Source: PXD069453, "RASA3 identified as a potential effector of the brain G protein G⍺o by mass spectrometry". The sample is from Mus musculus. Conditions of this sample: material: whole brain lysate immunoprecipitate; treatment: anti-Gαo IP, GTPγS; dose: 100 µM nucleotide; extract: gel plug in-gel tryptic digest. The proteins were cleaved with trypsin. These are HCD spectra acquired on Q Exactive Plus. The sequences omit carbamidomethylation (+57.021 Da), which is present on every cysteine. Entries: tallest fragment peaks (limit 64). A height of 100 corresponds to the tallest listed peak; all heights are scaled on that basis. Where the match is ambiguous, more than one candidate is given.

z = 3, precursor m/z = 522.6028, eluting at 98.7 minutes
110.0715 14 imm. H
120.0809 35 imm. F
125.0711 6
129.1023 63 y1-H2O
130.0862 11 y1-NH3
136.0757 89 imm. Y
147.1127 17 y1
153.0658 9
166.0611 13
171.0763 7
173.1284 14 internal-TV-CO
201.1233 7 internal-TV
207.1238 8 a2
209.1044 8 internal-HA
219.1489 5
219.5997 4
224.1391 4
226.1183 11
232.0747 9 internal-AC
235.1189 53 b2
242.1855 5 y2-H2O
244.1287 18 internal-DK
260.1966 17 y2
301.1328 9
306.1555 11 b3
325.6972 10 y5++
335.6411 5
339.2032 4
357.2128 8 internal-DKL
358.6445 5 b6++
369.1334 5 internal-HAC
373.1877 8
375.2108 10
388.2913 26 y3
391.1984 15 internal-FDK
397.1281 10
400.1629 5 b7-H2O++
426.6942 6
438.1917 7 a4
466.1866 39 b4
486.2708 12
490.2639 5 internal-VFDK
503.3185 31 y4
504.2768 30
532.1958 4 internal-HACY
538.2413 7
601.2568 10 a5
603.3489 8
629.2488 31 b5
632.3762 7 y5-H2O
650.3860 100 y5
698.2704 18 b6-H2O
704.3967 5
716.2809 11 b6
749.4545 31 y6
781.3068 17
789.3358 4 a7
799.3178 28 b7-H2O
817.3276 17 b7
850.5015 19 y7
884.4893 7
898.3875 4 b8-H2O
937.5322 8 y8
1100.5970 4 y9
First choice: PHACYSTVFDKLK
Confidence: high, 90%
Modifications: only the fixed ones; Calculated monoisotopic mass: 1564.7708 Da; Matched intensity: 81%; Residues whose order the peaks leave open: P1-H2